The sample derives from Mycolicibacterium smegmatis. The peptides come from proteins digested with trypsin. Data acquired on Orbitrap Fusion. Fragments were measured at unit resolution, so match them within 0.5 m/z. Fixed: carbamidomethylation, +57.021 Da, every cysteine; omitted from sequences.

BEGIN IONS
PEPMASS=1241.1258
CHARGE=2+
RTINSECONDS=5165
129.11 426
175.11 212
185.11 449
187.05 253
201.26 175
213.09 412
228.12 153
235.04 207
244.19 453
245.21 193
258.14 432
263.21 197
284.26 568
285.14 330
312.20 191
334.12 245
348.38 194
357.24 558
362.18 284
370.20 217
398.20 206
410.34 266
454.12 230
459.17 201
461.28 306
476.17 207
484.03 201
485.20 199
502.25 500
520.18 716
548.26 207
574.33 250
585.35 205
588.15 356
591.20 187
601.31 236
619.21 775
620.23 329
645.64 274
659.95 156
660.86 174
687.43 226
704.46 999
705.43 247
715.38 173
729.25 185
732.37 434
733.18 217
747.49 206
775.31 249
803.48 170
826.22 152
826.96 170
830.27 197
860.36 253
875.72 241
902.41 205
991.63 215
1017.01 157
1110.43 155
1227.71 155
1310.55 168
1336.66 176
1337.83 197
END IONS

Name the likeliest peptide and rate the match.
{"AGEFDVIVAGGQESMSQAPHLLPK": 0.99}

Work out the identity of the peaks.
b2 129.11, y2 244.19, b3 258.14, y3 357.24, b5-18 502.25, b5 520.18, a6 591.20, b6-18 601.31, b6 619.21, b6 iso1 620.23, y6-17 687.43, y6 704.46, y6 iso1 705.43, b7 732.37, b7 iso1 733.18, a8 803.48, y16(2+) 826.22, y17(2+) 875.72, b9 902.41, y12 1337.83

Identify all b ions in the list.
b2, b3, b5, b6, b7 and b9.

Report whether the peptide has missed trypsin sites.
None were missed.

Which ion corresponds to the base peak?
What appears at m/z 704.46 is y6, namely the last 6 residues (PHLLPK), charge 1+.

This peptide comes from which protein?
Probable acetyl-CoA acetyltransferase (MSMEG_4920, A0R1Y7), residues 100 to 123.